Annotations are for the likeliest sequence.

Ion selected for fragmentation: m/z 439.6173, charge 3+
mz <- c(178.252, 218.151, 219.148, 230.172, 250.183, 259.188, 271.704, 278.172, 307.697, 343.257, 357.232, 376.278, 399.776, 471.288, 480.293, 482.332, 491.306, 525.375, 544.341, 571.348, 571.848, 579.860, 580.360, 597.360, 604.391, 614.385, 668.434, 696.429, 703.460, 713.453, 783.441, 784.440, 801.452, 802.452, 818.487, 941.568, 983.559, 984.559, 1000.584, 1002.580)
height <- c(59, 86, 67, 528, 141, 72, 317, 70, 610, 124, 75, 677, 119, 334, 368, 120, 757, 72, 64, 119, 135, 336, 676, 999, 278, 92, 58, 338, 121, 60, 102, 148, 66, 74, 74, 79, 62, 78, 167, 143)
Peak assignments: whole tag at 230.172, b2^2 at 250.183, b3^2 at 307.697, b1 at 343.257, b4^2 at 357.232, y1 at 376.278, b6^2 at 471.288, b2-NH3 at 482.332, y2 at 491.306, b3-NH3 at 597.360, y3 at 604.391, b3 at 614.385, b4-NH3 at 696.429, y4 at 703.460, b4 at 713.453, y5 at 818.487, b6 at 941.568
Best candidate: (tmt)-LRDVIN(deam)K(tmt) (confidence 0.99)
Modified residues: a TMT 6/10/11-plex tag on the N-terminus, deamidation on N6 and a TMT 6/10/11-plex tag on K7
Chemical formula: C53[13C]8H107N13[15N]2O16
Species: Desulfitobacterium hafniense
Neutral mass: 1315.830 Da

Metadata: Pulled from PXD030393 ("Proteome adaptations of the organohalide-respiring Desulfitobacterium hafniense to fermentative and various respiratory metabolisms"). The sample is from Desulfitobacterium hafniense DCB-2. For digestion, trypsin was used. The instrument in this experiment was Orbitrap Fusion Lumos; ions were fragmented by HCD.